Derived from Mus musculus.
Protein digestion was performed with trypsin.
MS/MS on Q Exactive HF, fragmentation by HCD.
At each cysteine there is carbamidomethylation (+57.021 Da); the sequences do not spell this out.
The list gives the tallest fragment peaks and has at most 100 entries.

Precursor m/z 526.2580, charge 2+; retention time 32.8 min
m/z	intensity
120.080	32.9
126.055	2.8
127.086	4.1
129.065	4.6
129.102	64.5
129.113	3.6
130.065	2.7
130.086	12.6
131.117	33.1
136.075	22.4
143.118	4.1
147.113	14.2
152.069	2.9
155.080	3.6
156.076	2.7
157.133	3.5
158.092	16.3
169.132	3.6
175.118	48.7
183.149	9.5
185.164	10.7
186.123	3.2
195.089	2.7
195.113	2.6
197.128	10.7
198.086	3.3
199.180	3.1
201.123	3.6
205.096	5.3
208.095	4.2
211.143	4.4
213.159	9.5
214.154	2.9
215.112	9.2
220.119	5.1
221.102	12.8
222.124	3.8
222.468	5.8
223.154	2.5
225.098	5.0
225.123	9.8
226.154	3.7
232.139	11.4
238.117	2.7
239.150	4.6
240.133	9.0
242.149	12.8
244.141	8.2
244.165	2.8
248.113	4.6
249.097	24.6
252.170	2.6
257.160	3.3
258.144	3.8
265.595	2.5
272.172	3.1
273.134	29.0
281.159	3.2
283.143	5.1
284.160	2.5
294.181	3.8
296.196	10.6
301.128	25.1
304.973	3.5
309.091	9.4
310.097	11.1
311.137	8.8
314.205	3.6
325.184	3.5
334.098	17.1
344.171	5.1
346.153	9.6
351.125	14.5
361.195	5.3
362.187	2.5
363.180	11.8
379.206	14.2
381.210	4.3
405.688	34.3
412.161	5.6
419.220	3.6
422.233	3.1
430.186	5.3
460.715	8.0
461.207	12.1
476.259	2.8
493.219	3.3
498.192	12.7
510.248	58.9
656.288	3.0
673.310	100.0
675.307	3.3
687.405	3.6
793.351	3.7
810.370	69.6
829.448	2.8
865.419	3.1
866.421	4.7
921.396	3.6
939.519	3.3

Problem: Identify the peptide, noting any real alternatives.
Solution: LQHYFMGR
Confidence in the match: 99%

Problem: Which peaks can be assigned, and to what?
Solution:
120.080  F immonium
129.113  R immonium
136.075  Y immonium
158.092  y1-NH3
175.118  y1
214.154  a2
215.112  y2-NH3
225.123  b2-NH3
232.139  y2
242.149  b2
273.134  int HY-CO
283.143  int YF-CO
301.128  int HY
311.137  int YF
346.153  y3-NH3
361.195  b3-H2O
363.180  y3
379.206  b3
405.688  y6²⁺
461.207  y7-NH3²⁺
493.219  y4-NH3
510.248  y4
656.288  y5-NH3
673.310  y5
810.370  y6
921.396  y7-NH3

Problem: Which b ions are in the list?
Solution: b2 and b3.